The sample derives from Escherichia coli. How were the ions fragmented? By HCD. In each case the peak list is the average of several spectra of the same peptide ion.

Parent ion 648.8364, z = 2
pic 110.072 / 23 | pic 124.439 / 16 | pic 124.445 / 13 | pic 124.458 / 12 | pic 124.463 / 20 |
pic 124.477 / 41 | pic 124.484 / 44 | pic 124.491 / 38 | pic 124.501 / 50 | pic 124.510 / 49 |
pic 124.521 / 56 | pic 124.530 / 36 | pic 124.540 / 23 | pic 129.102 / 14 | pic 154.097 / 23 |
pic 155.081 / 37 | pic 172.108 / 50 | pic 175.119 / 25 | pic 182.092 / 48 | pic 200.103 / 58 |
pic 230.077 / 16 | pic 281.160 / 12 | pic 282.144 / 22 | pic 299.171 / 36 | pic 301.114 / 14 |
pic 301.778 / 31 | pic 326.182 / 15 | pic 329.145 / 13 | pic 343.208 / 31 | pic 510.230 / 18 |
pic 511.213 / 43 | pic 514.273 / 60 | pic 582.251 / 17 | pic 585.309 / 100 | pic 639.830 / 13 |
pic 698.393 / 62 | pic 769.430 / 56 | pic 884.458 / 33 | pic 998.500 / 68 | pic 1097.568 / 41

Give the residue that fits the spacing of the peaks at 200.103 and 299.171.
gap=99.068; residue=valine (V); residue mass=99.068

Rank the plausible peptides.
{"QAVNDALAGNPAR": "secure, 99%"}

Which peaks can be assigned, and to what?
mz,ion
175.12,y1 +R
343.21,y3 +PA
514.27,y5 +GN
585.31,y6 +A
698.39,y7 +L
769.43,y8 +A
884.46,y9 +D
998.50,y10 +N
1097.57,y11 +V
200.10,b2 +QA
299.17,b3 +V
326.18,y3-NH3
182.09,b2-H2O
281.16,b3-H2O
282.14,b3-NH3
510.23,b5-H2O
511.21,b5-NH3
582.25,b6-NH3
172.11,a2
639.83,precursor-H2O++
230.08,ND internal
301.11,NDA internal
329.15,VND internal